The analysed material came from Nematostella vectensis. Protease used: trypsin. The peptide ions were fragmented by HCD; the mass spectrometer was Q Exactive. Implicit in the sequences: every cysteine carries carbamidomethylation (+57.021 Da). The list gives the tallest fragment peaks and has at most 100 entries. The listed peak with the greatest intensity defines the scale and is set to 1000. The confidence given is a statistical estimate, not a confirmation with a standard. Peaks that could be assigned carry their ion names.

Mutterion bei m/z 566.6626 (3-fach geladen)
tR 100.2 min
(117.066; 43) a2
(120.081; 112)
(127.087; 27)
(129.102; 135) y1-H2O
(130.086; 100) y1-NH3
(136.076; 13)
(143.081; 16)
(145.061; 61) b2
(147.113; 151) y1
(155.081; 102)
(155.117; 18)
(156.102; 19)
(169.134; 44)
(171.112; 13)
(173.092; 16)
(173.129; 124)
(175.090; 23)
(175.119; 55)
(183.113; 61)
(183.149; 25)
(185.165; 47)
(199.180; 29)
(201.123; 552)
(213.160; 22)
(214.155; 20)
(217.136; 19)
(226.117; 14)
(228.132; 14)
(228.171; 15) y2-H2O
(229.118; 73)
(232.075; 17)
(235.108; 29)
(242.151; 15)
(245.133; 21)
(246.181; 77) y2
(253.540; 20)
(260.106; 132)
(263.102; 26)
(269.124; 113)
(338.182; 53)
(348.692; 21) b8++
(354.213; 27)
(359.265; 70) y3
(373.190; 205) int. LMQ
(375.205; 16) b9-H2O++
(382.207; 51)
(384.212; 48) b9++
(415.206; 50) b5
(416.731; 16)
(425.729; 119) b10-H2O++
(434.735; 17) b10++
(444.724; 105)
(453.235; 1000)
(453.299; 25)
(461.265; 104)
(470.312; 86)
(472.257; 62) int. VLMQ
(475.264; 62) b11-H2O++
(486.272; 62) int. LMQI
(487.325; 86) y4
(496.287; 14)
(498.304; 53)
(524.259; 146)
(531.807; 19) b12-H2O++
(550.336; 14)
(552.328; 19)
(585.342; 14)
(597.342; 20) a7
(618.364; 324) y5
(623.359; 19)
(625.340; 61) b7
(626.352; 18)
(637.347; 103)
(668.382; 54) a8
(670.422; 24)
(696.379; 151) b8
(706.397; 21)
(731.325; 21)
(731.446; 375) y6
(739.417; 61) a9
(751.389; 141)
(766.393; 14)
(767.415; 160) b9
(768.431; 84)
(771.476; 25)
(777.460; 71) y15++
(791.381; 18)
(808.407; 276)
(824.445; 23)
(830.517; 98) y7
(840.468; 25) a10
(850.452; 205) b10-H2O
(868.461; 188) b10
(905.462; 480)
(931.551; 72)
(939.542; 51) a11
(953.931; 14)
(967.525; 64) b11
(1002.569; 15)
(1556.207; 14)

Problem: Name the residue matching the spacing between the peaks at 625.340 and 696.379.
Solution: Taking the difference yields 71.039, in agreement with alanine (A), residue mass 71.037.

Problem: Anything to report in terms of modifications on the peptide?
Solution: No modifications to list.

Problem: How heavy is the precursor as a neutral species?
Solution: 1696.966 Da [(m/z − 1.00728) × 3].

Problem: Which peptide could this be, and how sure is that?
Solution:
1. GSGGRPLAATVLMQIVK (very high, 99%)

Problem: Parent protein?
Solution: Uncharacterized protein (NEMVEDRAFT_v1g244012, A7SAP7), residues 171 to 187.

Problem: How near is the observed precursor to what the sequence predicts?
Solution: m/z (calc) = 566.6625; error = +0.1 ppm.